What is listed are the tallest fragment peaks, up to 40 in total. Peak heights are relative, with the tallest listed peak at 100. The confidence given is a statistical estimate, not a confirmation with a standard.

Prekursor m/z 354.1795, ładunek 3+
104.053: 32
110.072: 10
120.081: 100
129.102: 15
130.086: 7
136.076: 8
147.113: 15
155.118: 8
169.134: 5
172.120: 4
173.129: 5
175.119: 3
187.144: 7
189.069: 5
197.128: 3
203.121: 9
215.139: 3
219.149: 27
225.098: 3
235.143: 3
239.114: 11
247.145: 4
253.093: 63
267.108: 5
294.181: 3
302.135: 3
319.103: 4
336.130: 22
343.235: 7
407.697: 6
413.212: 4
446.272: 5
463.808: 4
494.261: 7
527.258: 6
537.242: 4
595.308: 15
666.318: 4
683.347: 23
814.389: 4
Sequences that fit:
#1 FVMGVNHEK	0.99
Mods: none; Elemental formula: C47H73N13O13S; Calculated monoisotopic mass: 1059.5172 Da; Bonds covered: 5 of 8; Cleavage: one end was not made by the enzyme; Order not shown by the fragments: F1-V2, G4-V5, H7-E8
Peak annotations: imm(F) 120.081 | imm(M) 104.053 | a2 219.149 | y6 683.347 | y1-18 129.102 | y1 147.113 | internal HE-28 239.114 | imm(H) 110.072 | y1-17 130.086 | y7(2+) 407.697 | y4 527.258 | internal MG 189.069 | internal HE 267.108 | b2 247.145 | y3 413.212 | y6-17 666.318 | y7 814.389

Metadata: The sample was prepared from Mus musculus. The sample: material: brain. Cleavage enzyme: trypsin. The mass spectrometer used for acquisition was Q Exactive.